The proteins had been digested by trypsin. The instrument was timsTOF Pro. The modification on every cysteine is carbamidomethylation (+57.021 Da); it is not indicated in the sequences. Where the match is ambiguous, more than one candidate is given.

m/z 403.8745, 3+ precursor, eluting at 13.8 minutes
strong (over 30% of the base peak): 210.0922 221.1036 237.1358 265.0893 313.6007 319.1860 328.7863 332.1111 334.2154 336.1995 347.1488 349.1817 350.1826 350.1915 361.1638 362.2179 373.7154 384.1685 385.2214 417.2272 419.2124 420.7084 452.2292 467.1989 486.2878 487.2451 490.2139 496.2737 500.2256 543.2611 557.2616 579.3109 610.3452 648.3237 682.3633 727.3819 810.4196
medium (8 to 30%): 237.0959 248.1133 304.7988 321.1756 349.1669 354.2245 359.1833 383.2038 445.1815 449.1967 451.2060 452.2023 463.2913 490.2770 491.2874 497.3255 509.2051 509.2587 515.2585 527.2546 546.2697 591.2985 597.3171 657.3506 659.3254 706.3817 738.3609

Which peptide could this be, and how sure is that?
HVVM(ox)ALGHSSR
Match confidence: highly likely, 95%

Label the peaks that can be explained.
349.1817: y3
543.2611: y5
727.3819: y7
487.2451: y9 2+
237.1358: b2
336.1995: b3
810.4196: y8-CH4SO
490.2770: b5-CH4SO